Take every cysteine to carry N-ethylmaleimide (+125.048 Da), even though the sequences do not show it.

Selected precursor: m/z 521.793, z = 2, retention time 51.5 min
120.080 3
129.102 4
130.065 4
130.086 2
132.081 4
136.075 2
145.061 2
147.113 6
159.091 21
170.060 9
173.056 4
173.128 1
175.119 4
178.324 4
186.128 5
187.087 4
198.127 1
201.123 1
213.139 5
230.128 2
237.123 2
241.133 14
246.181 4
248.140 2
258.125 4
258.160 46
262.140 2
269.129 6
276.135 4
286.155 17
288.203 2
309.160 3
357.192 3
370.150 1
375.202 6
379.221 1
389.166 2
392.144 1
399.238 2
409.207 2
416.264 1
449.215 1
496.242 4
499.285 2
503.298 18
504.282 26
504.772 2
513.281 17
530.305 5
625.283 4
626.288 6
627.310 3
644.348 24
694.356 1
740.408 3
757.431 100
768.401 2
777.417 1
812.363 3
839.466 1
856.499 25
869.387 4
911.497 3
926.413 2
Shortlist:
* WVLNNQLR (prob. 99%)
Modifications: none
Chemical formula: C47H75N15O12
Monoisotopic mass: 1041.5720 Da
Matched intensity: 57%
Bond coverage: 7 of 7
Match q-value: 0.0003
Residues the ladder does not order: none
Assigned peaks:
y1 175.12
y2 288.20
y3 416.26
y4 530.31
y5 644.35
y6 757.43
y6++ 379.22
y7 856.50
b2 286.16
b3 399.24
b4 513.28
y6-NH3 740.41
y7-NH3 839.47
a2 258.16
Imm-W 159.09

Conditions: The study's record names Yarrowia lipolytica and Rhodotorula toruloides. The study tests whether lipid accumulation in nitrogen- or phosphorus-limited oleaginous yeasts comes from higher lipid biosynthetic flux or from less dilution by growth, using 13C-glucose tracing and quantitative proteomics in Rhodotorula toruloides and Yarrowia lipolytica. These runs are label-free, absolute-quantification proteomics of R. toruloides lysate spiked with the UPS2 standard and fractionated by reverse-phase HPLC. Recorded for this sample: strain: IFO0880; material: cells; method: label-free data-dependent acquisition, Orbitrap Fusion Lumos. The sample was digested using trypsin. Fragmentation technique: HCD.